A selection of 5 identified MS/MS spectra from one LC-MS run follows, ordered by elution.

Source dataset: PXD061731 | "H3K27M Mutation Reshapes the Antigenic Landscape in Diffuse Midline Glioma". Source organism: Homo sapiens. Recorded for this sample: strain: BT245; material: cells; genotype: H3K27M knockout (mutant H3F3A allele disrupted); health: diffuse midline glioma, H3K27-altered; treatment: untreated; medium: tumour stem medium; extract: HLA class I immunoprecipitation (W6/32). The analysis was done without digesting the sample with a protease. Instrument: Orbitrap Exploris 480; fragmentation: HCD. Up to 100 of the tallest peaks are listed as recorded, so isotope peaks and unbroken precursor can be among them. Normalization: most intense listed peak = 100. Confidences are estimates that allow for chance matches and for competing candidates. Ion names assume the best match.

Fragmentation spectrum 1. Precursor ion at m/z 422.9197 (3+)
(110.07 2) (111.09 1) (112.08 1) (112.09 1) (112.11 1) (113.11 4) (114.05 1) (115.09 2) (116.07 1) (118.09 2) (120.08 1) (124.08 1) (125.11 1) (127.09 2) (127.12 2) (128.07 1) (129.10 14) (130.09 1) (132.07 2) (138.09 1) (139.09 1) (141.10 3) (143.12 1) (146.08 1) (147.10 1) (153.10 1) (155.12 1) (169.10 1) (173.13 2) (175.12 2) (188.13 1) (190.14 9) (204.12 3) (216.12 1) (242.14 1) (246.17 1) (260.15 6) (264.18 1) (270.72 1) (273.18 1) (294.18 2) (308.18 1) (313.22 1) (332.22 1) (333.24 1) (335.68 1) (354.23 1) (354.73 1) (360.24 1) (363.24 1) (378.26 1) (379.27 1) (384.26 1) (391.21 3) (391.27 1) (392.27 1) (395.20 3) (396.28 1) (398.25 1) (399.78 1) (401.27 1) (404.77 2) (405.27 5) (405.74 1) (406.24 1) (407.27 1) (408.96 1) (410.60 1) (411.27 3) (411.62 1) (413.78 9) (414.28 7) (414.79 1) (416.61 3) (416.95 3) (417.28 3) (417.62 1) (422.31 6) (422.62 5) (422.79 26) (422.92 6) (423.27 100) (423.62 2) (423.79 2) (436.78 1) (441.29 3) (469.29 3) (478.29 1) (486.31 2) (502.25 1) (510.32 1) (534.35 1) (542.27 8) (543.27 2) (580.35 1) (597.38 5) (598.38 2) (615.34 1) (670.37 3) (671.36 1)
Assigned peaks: 112.09 is imm. R-NH3, 120.08 is imm. F, 175.12 is y1, 335.68 is y5 2+, 354.23 is b7-H2O 2+, 354.73 is b7-NH3 2+, 363.24 is b7 2+, 395.20 is y3, 398.25 is b4, 422.92 is prec 3+, 436.78 is b8 2+, 441.29 is a5, 469.29 is b5, 542.27 is y4, 580.35 is b6-NH3, 597.38 is b6, 598.38 is b6 M+1, 670.37 is y5
First choice: RALGAKKFYGR - 0.99
PTMs: none | Chemical formula: C58H95N19O13 | Bond coverage: 6 of 10 | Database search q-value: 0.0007 | Protein match: [F-actin]-monooxygenase MICAL1 (MICAL1, Q8TDZ2)

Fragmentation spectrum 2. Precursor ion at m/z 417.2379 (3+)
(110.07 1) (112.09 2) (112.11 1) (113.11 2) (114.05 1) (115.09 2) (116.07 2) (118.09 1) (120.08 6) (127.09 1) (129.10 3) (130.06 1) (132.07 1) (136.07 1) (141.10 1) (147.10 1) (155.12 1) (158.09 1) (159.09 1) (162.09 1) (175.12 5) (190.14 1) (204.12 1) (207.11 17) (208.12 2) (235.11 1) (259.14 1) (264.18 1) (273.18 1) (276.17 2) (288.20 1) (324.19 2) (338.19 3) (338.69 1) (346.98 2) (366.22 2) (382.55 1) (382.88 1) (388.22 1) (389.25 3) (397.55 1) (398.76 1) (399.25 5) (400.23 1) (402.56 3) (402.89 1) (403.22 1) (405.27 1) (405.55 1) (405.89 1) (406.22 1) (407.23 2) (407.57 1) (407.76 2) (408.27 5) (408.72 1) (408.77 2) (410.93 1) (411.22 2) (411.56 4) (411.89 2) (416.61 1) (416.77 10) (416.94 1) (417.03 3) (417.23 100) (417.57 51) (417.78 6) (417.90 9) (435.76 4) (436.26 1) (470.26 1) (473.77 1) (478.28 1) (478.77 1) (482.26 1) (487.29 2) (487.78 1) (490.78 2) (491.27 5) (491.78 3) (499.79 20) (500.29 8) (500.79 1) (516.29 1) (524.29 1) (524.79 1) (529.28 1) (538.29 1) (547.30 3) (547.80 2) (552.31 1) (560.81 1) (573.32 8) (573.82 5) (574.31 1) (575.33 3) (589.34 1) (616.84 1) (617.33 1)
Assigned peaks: 112.09 is imm. R-NH3, 120.08 is imm. F, 158.09 is y1-NH3, 159.09 is imm. W, 175.12 is y1, 207.11 is a2, 208.12 is a2 M+1, 235.11 is b2, 259.14 is y2-NH3, 276.17 is y2, 338.19 is b5 2+, 338.69 is b5 2+ M+1, 366.22 is y5 2+, 389.25 is y3, 411.56 is prec-NH3 3+, 411.89 is prec-NH3 3+ M+1, 435.76 is y6-NH3 2+, 436.26 is y6-NH3 2+ M+1, 478.77 is b7-H2O 2+, 499.79 is y7-NH3 2+, 500.29 is y7-NH3 2+ M+1, 500.79 is y7-NH3 2+ M+2, 529.28 is b8-H2O 2+, 573.32 is y8-NH3 2+, 573.82 is y8-NH3 2+ M+1, 575.33 is y4
First choice: SFQRRWITR - 0.99
PTMs: none | Chemical formula: C56H88N20O13 | Bond coverage: 6 of 8 | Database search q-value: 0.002 | Protein match: Actin-like protein 10 (ACTL10, Q5JWF8)

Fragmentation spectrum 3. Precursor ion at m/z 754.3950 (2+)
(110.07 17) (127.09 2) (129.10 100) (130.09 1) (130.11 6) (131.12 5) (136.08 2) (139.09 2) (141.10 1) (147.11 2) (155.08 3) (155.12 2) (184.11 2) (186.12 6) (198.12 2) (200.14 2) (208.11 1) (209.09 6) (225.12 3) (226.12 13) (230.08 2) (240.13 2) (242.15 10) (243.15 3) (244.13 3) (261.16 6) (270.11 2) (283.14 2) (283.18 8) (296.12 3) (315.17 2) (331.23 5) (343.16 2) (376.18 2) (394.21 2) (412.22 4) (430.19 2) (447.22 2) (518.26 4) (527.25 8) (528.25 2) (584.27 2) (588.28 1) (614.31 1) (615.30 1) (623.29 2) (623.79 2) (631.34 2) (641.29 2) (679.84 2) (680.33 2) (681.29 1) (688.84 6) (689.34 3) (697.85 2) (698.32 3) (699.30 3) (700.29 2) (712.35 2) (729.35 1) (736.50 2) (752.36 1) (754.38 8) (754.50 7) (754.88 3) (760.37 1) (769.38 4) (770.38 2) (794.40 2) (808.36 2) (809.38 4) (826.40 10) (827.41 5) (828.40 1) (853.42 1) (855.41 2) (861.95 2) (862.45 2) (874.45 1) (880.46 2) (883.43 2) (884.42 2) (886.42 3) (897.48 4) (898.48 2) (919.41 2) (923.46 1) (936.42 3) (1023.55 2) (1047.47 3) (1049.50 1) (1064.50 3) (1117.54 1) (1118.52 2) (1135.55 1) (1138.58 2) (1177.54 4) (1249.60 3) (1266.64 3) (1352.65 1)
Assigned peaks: 136.08 is imm. Y, 225.12 is b2-NH3, 242.15 is b2, 331.23 is y3, 679.84 is b12-H2O 2+, 680.33 is b12-NH3 2+, 688.84 is b12 2+, 689.34 is b12 2+ M+1, 697.85 is y12 2+, 794.40 is y7, 886.42 is b8, 1023.55 is y9, 1049.50 is b9, 1138.58 is y10, 1177.54 is b10, 1249.60 is y11-NH3, 1266.64 is y11
First choice: IQQDTKGDYQKAL - 0.90
PTMs: none | Chemical formula: C65H106N18O23 | Bond coverage: 9 of 12 | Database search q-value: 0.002

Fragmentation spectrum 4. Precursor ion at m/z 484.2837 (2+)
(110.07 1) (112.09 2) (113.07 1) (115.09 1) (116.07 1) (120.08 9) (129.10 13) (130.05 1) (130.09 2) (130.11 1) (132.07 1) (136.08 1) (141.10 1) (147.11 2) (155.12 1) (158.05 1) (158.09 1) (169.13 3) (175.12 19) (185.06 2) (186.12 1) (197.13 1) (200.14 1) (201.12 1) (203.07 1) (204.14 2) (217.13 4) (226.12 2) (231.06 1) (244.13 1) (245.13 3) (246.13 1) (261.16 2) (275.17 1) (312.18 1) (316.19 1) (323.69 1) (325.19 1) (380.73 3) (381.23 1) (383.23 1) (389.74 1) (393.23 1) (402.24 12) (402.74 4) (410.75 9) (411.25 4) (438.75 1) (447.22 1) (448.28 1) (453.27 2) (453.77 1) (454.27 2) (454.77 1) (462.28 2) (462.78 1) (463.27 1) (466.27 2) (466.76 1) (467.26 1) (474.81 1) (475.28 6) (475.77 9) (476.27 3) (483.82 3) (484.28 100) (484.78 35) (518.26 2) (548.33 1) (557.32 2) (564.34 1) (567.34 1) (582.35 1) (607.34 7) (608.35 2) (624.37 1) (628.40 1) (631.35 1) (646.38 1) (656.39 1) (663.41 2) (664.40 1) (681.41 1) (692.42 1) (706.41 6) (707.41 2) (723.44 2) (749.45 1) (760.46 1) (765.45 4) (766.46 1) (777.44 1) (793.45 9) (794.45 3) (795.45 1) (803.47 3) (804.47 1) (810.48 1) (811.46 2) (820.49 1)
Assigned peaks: 110.07 is imm. H, 112.09 is imm. R-NH3, 120.08 is imm. F, 158.09 is y1-NH3, 169.13 is PV-CO internal, 175.12 is y1, 197.13 is PV internal, 217.13 is a2, 245.13 is b2, 246.13 is b2 M+1, 312.18 is y2, 402.24 is y7-NH3 2+, 402.74 is y7-NH3 2+ M+1, 410.75 is y7 2+, 411.25 is y7 2+ M+1, 475.28 is prec-H2O 2+, 475.77 is prec-NH3 2+, 476.27 is prec-NH3 2+ M+1, 484.28 is prec 2+, 484.78 is prec 2+ M+1, 557.32 is b5, 607.34 is y5-NH3, 608.35 is y5-NH3 M+1, 624.37 is y5, 628.40 is a6, 646.38 is PVGRVH internal, 656.39 is b6, 706.41 is y6-NH3, 707.41 is y6-NH3 M+1, 723.44 is y6, 765.45 is a7, 766.46 is a7 M+1, 793.45 is b7, 794.45 is b7 M+1, 795.45 is b7 M+2, 803.47 is y7-NH3, 804.47 is y7-NH3 M+1, 820.49 is y7
First choice: FPVGRVHR - 0.99
PTMs: none | Chemical formula: C44H70N16O9 | Bond coverage: 6 of 7 | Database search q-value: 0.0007

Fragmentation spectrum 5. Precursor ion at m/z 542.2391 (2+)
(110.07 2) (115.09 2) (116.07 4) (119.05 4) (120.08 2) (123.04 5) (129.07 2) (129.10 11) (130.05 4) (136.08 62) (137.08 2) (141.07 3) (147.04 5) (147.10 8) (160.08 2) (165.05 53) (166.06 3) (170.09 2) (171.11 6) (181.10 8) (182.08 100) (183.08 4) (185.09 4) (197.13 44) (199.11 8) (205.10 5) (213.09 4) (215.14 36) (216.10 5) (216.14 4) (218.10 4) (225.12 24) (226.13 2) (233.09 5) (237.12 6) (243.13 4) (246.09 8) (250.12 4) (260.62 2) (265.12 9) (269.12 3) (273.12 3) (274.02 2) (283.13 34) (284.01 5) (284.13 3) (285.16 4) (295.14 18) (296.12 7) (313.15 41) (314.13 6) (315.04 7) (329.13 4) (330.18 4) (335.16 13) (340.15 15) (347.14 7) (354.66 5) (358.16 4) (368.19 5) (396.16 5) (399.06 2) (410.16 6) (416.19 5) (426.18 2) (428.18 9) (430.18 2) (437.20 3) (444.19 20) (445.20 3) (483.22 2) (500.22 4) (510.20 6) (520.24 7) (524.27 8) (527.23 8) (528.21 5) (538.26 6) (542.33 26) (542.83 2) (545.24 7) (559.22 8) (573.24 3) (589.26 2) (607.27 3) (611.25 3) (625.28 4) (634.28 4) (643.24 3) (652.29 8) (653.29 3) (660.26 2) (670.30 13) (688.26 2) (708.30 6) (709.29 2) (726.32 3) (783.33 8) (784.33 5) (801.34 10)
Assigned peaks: 136.08 is imm. Y, 137.08 is imm. Y M+1, 171.11 is PT-CO internal, 181.10 is PT-H2O internal, 182.08 is y1, 183.08 is y1 M+1, 185.09 is DP-CO internal, 199.11 is PT internal, 205.10 is MT-CO internal, 213.09 is DP internal, 215.14 is a2, 216.10 is TN internal, 218.10 is NM-CO internal, 225.12 is b2-H2O, 226.13 is b2-H2O M+1, 233.09 is MT internal, 243.13 is b2, 246.09 is NM internal, 265.12 is y2-H2O, 283.13 is y2, 284.13 is y2 M+1, 295.14 is PTN-H2O internal, 313.15 is PTN internal, 314.13 is DPT internal, 329.13 is TNM-H2O internal, 340.15 is b3-H2O, 347.14 is TNM internal, 358.16 is b3, 396.16 is y3-H2O, 428.18 is DPTN internal, 437.20 is b4-H2O, 444.19 is PTNM internal, 445.20 is PTNM internal M+1, 510.20 is y4-H2O, 528.21 is y4, 538.26 is b5-H2O, 545.24 is PTNMT internal, 611.25 is y5-H2O, 652.29 is b6-H2O, 653.29 is b6-H2O M+1, 670.30 is b6, 708.30 is y6-H2O, 709.29 is y6-NH3, 726.32 is y6, 783.33 is b7-H2O, 784.33 is b7-NH3, 801.34 is b7
First choice: ELDPTNMTY - 0.99
PTMs: none | Chemical formula: C46H70N10O18S | Bond coverage: 6 of 8 | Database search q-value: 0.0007 | Protein match: Stress-induced-phosphoprotein 1 (STIP1, P31948)